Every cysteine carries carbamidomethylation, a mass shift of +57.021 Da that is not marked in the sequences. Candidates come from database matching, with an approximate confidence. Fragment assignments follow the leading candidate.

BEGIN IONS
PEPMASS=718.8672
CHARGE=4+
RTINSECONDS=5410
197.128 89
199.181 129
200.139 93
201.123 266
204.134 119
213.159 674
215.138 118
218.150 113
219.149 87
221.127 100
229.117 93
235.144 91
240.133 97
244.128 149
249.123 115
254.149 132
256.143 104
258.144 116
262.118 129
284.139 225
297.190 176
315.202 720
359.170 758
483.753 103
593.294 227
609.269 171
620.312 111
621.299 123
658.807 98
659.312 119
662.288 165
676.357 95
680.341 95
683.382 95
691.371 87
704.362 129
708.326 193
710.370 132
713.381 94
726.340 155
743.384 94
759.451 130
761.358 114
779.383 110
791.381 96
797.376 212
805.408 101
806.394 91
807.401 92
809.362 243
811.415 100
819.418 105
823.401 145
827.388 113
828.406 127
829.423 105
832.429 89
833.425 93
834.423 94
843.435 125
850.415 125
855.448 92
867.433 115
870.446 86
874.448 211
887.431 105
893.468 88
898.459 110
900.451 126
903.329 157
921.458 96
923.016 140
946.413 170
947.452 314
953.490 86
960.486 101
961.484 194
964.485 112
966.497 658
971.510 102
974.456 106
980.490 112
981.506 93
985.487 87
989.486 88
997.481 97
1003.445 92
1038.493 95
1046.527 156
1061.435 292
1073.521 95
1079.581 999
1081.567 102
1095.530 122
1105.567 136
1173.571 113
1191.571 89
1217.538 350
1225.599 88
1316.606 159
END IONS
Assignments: y3 = 315.20, b2 = 213.16, y11 = 1217.54, y9 = 1061.44, y2-17 = 201.12, y7 = 809.36, y5 = 593.29, y6 = 708.33, y3-18 = 297.19, y11^2 = 609.27, y8 = 946.41, y12 = 1316.61, y15-18^2 = 823.40, y12^2+i = 659.31, y2 = 218.15, y25^3 = 887.43, y12^2 = 658.81, internal-APA = 240.13, y2-18 = 200.14
Assignment: VIISAPAKNEDATFVVGVN[Deamidated]HTDYDPAK
Assignment confidence: 0.90
Calculated monoisotopic mass: 2871.4291 Da
Precursor neutral mass: 2871.440 Da

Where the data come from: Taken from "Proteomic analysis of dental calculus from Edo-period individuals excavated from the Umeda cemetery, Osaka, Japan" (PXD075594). Sample conditions: organism: Homo sapiens; material: dental calculus (archaeological). enzyme=trypsin. Tandem mass spectra were obtained on Q Exactive Plus by means of HCD fragmentation.